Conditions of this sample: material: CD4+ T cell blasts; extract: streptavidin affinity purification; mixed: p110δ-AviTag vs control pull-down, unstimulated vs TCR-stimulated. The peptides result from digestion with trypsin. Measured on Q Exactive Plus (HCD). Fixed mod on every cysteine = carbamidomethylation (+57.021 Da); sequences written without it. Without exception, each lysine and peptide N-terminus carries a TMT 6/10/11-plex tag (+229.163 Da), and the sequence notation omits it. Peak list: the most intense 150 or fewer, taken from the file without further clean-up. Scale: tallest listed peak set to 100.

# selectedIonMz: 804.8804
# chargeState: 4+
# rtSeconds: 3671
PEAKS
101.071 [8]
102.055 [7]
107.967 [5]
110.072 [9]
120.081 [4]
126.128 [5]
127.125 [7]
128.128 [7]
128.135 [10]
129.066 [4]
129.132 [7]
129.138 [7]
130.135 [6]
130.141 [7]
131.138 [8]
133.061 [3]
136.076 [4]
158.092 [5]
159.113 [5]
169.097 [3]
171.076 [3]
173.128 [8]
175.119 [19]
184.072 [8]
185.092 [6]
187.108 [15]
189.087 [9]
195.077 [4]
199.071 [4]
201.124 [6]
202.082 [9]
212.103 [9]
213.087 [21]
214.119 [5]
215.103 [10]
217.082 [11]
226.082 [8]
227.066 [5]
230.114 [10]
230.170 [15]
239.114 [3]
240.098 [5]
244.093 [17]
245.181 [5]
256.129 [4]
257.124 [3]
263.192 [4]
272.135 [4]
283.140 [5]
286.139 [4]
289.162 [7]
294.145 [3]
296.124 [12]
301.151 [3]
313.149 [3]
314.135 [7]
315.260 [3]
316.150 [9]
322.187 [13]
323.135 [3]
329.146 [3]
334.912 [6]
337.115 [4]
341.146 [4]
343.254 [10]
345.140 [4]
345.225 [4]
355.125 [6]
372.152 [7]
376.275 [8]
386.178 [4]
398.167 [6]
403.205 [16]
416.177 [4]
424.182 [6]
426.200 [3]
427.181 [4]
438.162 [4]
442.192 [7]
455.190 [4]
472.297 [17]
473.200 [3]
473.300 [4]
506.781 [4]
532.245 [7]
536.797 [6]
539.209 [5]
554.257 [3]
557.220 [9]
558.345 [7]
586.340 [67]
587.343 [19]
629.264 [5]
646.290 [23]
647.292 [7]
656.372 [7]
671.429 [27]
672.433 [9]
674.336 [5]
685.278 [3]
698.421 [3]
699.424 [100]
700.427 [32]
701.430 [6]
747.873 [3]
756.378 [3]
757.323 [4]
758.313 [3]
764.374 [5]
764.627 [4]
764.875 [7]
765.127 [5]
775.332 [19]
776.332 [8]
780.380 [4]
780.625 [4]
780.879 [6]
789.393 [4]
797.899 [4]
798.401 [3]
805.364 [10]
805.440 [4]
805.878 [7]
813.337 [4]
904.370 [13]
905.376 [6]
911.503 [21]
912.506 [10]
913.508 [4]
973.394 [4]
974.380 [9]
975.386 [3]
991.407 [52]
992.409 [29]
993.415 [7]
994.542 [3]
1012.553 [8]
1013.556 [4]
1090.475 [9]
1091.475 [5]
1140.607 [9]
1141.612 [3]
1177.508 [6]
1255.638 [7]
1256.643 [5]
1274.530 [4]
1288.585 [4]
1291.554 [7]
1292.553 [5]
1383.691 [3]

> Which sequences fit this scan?
LENLPDTQDQQTVDVNSVSEENENNR
Confidence: 0.99
Alternatives: -

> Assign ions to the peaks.
  101.071 imm. Q
  102.055 imm. E
  126.128 tag reporter
  127.125 tag reporter
  128.128 tag reporter
  128.135 tag reporter
  129.132 tag reporter
  129.138 tag reporter
  130.135 tag reporter
  130.141 tag reporter
  131.138 tag reporter
  158.092 y1-NH3
  159.113 internal SV-CO
  169.097 internal SV-H2O
  173.128 internal TV-CO
  175.119 y1
  184.072 internal NS-H2O
  185.092 internal PD-CO
  187.108 internal SV
  189.087 internal DT-CO
  199.071 internal DT-H2O
  201.124 internal TV
  202.082 internal NS
  212.103 internal TQ-H2O
  213.087 internal PD
  214.119 internal VN
  215.103 internal VD
  217.082 internal DT
  226.082 internal EN-H2O
  230.114 internal TQ
  230.170 whole tag
  244.093 internal EN
  257.124 internal QQ
  272.135 y2-NH3
  283.140 internal VNS-H2O
  289.162 y2
  296.124 internal PDT-H2O
  301.151 internal VNS
  314.135 internal PDT
  315.260 a1
  316.150 internal TVD
  329.146 internal DVN
  343.254 b1
  345.140 internal DTQ
  372.152 internal QDQ
  386.178 y3-NH3
  403.205 y3
  416.177 internal DVNS
  442.192 internal PDTQ
  472.297 b2
  473.200 internal TQDQ
  473.300 b2 iso1
  532.245 y4
  557.220 internal PDTQD
  558.345 a3
  586.340 b3
  587.343 b3 iso1
  629.264 y5-NH3
  646.290 y5
  647.292 y5 iso1
  671.429 a4
  672.433 a4 iso1
  685.278 internal PDTQDQ
  699.424 b4
  700.427 b4 iso1
  701.430 b4 iso2
  757.323 y6-H2O
  758.313 y6-NH3
  775.332 y6
  776.332 y6 iso1
  904.370 y7
  905.376 y7 iso1
  911.503 b6
  912.506 b6 iso1
  913.508 b6 iso2
  973.394 y8-H2O
  974.380 y8-NH3
  975.386 y8-NH3 iso1
  991.407 y8
  992.409 y8 iso1
  993.415 y8 iso2
  994.542 b7-H2O
  1012.553 b7
  1013.556 b7 iso1
  1090.475 y9
  1091.475 y9 iso1
  1140.607 b8
  1141.612 b8 iso1
  1177.508 y10
  1255.638 b9
  1256.643 b9 iso1
  1274.530 y11-NH3
  1291.554 y11
  1292.553 y11 iso1
  1383.691 b10